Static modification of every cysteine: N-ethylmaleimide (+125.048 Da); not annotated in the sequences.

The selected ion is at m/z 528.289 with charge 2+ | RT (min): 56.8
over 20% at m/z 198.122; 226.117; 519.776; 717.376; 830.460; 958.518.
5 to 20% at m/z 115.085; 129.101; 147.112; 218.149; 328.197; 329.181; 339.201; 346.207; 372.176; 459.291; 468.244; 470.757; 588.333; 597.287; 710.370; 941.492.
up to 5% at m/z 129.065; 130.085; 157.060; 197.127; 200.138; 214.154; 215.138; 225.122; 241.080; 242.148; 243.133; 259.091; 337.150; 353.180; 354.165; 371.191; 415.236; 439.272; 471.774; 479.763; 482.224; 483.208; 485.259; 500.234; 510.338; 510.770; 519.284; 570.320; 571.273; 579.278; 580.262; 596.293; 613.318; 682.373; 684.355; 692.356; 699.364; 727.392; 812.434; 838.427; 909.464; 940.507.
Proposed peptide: PQLEEIQAK - 0.99
PTMs: none; Elemental formula: C46H78N12O16; Calculated monoisotopic mass: 1054.5659 Da; Backbone bonds with an ion: 8 of 8; Measured neutral mass: 1054.563 Da; Specificity: one end was not made by the enzyme
Peak labels:
- 147.112: y1
- 218.149: y2
- 346.207: y3
- 459.291: y4
- 588.333: y5
- 717.376: y6
- 830.460: y7
- 958.518: y8
- 479.763: y8^2+
- 226.117: b2
- 339.201: b3
- 468.244: b4
- 597.287: b5
- 710.370: b6
- 838.427: b7
- 909.464: b8
- 129.101: y1-H2O
- 130.085: y1-NH3
- 200.138: y2-H2O
- 328.197: y3-H2O
- 329.181: y3-NH3
- 570.320: y5-H2O
- 699.364: y6-H2O
- 940.507: y8-H2O
- 941.492: y8-NH3
- 470.757: y8-H2O^2+
- 579.278: b5-H2O
- 580.262: b5-NH3
- 692.356: b6-H2O
- 198.122: a2
- 682.373: a6
- 519.284: precursor-H2O^2+
- 519.776: precursor-NH3^2+
- 214.154: QL-CO internal
- 215.138: LE-CO internal
- 225.122: LE-H2O internal
- 241.080: EE-H2O internal
- 242.148: QL internal
- 243.133: LE internal
- 259.091: EE internal
- 353.180: QLE-H2O internal
- 354.165: LEE-H2O internal
- 371.191: QLE internal
- 372.176: LEE internal
- 485.259: LEEI internal
- 500.234: QLEE internal

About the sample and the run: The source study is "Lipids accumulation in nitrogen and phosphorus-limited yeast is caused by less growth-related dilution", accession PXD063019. The study's record names Yarrowia lipolytica and Rhodotorula toruloides. Sample conditions: strain: IFO0880; material: cells; method: label-free data-dependent acquisition, Orbitrap Fusion Lumos. Proteins were digested with trypsin. Fragmentation = HCD.